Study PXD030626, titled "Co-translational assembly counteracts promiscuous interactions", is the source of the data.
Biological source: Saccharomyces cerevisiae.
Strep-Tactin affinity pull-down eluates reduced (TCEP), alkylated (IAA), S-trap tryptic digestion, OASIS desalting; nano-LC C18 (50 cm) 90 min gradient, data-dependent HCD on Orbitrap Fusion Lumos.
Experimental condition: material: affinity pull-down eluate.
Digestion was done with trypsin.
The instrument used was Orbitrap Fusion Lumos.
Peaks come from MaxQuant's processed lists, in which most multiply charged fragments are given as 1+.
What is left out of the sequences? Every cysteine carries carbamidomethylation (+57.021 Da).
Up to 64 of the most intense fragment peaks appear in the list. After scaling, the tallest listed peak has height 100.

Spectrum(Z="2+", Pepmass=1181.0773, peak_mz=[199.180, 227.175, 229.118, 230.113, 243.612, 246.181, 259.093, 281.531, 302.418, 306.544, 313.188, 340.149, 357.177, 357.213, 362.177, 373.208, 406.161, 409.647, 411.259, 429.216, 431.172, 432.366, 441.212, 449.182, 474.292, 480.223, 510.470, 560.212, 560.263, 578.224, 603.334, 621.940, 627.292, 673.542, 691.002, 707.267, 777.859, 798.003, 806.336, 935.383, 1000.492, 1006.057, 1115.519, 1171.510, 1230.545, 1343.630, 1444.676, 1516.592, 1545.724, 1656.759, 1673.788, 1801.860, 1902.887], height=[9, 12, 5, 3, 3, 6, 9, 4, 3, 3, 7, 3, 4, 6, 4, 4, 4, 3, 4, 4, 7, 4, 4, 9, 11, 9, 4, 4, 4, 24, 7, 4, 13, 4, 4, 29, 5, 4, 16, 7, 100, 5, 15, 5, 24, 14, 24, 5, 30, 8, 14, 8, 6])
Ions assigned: 480.223 y4, 627.292 y5, 1000.492 y8, 1115.519 y9, 1230.545 y10, 1343.630 y11, 1444.676 y12, 1545.724 y13, 1673.788 y14, 1902.887 y16, 227.175 b2, 1656.759 y14-NH3, 199.180 a2, 229.118 int LD, 230.113 int TQ
Proposed sequence: LIMTTQQTTLDDPYLFSSMR
Confidence: 99%
Could also be: none found
Calculated monoisotopic mass: 2360.1392 Da
Cleavages seen: 11 of 19
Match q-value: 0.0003
Protein: Cell division control protein 25 (CDC25, P04821)
Protein positions: 931-950
Precursor neutral mass: 2360.140 Da
Order not fixed by the main ion series: M3-T4, T5-Q6, P13-L15, S17-R20